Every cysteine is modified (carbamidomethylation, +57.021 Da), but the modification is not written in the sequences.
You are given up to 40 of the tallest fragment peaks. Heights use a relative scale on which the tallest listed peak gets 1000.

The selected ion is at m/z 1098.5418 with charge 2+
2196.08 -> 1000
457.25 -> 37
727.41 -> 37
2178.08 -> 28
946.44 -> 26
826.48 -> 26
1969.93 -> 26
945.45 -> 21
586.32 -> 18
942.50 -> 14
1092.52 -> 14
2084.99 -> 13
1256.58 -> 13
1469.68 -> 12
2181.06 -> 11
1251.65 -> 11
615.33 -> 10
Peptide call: ILYSHLVDYFPEFDGPQR
Est. probability: 90%
Formula: C104H146N24O29
Matched intensity: 90%
Backbone bonds with an ion: 6 of 17
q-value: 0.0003
From protein: Guanine nucleotide-binding protein subunit alpha-11 (GNA11, P29992)
Taxon: Homo sapiens
Explained peaks:
457.25	y4
727.41	b6
826.48	b7
945.45	y8
1092.52	y9
1251.65	b10
1469.68	y12
1969.93	y16
2196.08	prec

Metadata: Taxonomy: Homo sapiens. Enzyme: trypsin. Mass spectrometer: timsTOF Pro. Multiply charged fragments may be listed at their singly charged m/z, since the data were charge-deconvoluted.